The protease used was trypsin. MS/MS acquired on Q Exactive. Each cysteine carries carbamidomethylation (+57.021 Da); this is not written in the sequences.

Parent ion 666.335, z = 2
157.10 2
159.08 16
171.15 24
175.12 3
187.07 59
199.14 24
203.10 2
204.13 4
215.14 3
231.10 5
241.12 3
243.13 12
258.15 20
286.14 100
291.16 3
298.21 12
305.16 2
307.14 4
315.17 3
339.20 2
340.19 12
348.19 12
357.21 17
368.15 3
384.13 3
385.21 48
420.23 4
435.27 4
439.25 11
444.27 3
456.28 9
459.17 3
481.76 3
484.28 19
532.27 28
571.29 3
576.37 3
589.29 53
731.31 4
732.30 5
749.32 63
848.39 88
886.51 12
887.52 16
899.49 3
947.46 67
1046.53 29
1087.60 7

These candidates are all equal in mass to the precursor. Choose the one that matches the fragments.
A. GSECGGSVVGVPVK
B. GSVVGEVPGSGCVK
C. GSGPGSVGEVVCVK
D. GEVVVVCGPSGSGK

Option: D; peptide: GEVVVVCGPSGSGK. Count the b and y ions that match: 0 for A, 0 for B, 0 for C and 13 for D.

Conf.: 0.99
Matched peaks:
159.08	a2+
171.15	int(VV-CO)
187.07	b2+
199.14	int(VV)
204.13	y2+
258.15	a3+
286.14	b3+
291.16	y3+
298.21	int(VVV)
348.19	y4+
357.21	a4+
385.21	b4+
456.28	a5+
484.28	b5+
532.27	y6+
571.29	y7-H2O+
589.29	y7+
731.31	y8-H2O+
732.30	y8-NH3+
749.32	y8+
848.39	y9+
947.46	y10+
1046.53	y11+